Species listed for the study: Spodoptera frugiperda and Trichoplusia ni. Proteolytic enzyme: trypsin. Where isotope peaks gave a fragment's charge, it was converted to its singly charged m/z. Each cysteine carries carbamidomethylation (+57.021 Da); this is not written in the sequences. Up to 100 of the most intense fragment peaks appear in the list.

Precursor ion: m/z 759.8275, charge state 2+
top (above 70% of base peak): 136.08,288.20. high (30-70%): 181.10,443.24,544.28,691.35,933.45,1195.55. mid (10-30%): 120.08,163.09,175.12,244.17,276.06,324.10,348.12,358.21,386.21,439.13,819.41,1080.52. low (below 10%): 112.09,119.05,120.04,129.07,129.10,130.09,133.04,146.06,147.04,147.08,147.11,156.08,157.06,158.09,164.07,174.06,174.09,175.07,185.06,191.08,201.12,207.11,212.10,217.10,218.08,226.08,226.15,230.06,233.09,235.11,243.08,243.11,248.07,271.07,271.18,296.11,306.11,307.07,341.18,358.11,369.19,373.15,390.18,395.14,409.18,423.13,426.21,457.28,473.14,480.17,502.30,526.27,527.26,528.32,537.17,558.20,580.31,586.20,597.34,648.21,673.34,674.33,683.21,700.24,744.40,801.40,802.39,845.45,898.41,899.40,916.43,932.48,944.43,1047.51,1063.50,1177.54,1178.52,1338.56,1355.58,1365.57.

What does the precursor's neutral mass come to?
The expression (m/z − 1.00728) × 2 evaluates to 1517.640 Da.

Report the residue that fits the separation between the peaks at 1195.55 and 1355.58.
Between the peaks lies a gap of 160.03, matching cysteine (C) with carbamidomethylation, for which the residue mass is 160.03.

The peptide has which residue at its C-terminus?
It is arginine (R).

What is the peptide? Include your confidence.
YCDFNQFTGPNR 99%

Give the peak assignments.
136.08  imm Y
1195.55  y(10)
443.24  y(4)
544.28  y(5)
691.35  y(6)
933.45  y(8)
175.12  y(1)
439.13  b(3)
276.06  internal-CD
1080.52  y(9)
324.10  b(2)
819.41  y(7)
386.21  y(3)
120.08  imm F
426.21  y(4)-NH3
423.13  internal-CDF
802.39  y(7)-NH3
296.11  a(2)
133.04  imm C(cam)
369.19  y(3)-NH3
1178.52  y(10)-NH3
916.43  y(8)-NH3
1355.58  y(11)
1063.50  y(9)-NH3
243.11  internal-NQ
527.26  y(5)-NH3
158.09  y(1)-NH3
558.20  a(4)
674.33  y(6)-NH3
390.18  internal-FNQ
212.10  internal-PN
537.17  internal-CDFN
112.09  imm R-NH3
1338.56  y(11)-NH3
801.40  y(7)-H2O
700.24  b(5)
248.07  internal-CD-CO
683.21  b(5)-NH3
526.27  y(5)-H2O
586.20  b(4)
673.34  y(6)-H2O
1177.54  y(10)-H2O

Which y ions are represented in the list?
y1, y3, y4, y5, y6, y7, y8, y9, y10 and y11.

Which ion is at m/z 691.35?
m/z 691.35, ion y(6), the last 6 residues (FTGPNR), charge 1+.

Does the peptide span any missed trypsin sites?
It has none.